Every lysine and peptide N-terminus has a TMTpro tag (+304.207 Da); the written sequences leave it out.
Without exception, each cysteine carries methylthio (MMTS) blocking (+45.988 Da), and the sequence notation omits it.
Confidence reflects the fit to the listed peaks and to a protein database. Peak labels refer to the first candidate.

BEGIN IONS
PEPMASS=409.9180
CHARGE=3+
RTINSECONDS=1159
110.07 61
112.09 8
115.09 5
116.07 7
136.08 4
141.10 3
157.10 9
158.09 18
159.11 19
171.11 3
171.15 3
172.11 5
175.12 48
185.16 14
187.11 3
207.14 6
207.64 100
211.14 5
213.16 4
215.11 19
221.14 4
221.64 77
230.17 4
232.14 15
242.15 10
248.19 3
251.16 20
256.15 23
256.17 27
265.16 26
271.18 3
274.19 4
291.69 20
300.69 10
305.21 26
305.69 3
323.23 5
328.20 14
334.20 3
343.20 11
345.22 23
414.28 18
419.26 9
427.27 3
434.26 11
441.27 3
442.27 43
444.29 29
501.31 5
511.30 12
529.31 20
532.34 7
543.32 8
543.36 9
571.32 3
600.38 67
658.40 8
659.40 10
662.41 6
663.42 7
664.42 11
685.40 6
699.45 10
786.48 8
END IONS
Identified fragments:
y1 +R: 175.12
y2 +G: 232.14
y3 +I: 345.22
y4 +V: 444.29
y5 +V: 543.36
y6 +G: 600.38
y6++: 300.69
y7 +V: 699.45
y8 +S: 786.48
b1 +H: 442.27
b1++: 221.64
b2 +S: 529.31
b2++: 265.16
b4 +VG: 685.40
b4++: 343.20
y1-NH3: 158.09
y2-NH3: 215.11
y3-NH3: 328.20
y4-NH3: 427.27
b2-H2O: 511.30
b2-H2O++: 256.15
b3-H2O++: 305.69
b4-H2O++: 334.20
a1: 414.28
a2: 501.31
internal-VG: 157.10
internal-SV-CO: 159.11
internal-IG: 171.11
internal-VI-CO: 185.16
internal-SV: 187.11
internal-VI: 213.16
internal-VGV: 256.17
immonium H: 110.07
immonium R-NH3: 112.09
cleaved tag: 305.21
Call: HSVGVVIGR [99%]
Modified residues: only the fixed ones | Elemental formula: C48[13C]7H95N15[15N]2O14 | Theoretical neutral mass: 1226.7420 Da | Share of listed intensity explained: 70% | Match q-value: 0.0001 | Protein's organism: Homo sapiens | Order not shown by the fragments: none

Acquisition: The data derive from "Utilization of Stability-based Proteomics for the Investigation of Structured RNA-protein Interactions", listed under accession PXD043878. The sample analysed here came from Homo sapiens. Recorded for this sample: strain: LNCaP; material: nuclear lysate. The protease used was trypsin. MS2 spectra: HCD, acquired on Orbitrap Exploris 480.